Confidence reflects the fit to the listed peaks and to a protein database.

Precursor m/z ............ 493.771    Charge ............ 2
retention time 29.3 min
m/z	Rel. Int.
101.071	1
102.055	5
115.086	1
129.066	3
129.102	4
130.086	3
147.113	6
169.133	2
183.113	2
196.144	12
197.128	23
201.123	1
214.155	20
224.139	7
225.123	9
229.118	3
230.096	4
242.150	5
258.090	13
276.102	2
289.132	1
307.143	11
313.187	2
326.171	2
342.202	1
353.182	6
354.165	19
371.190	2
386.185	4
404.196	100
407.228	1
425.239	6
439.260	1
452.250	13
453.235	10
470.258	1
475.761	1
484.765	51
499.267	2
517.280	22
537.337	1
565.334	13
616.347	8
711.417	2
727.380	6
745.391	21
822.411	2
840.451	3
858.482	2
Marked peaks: {"147.113": "y1", "307.143": "y2", "404.196": "y3", "517.280": "y4", "616.347": "y5", "745.391": "y6", "858.482": "y7", "242.150": "b2", "371.190": "b3", "470.258": "b4", "129.102": "y1-H2O", "130.086": "y1-NH3", "289.132": "y2-H2O", "386.185": "y3-H2O", "499.267": "y4-H2O", "727.380": "y6-H2O", "224.139": "b2-H2O", "225.123": "b2-NH3", "353.182": "b3-H2O", "354.165": "b3-NH3", "452.250": "b4-H2O", "453.235": "b4-NH3", "565.334": "b5-H2O", "822.411": "b7-H2O", "101.071": "a1", "214.155": "a2", "484.765": "prec-H2O++", "201.123": "internal EV-CO", "229.118": "internal EV", "230.096": "internal PC[Carbamidomethyl]-CO", "258.090": "internal PC[Carbamidomethyl]", "342.202": "internal IEV", "439.260": "internal EVIP", "102.055": "immonium E"}
Sequence: QIEVIPC[Carbamidomethyl]K 0.99
Modifications: carbamidomethylation on C7
Calculated monoisotopic mass: 985.5267 Da
Matched intensity: 86%
Cleavages seen: 7 of 7
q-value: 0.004
Precursor neutral mass: 985.527 Da

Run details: Sample details: run type: standard; material: synthetic tryptic peptide pool. Setup: Orbitrap Fusion ETD, HCD. No biological sample was used; the peptides were synthesised.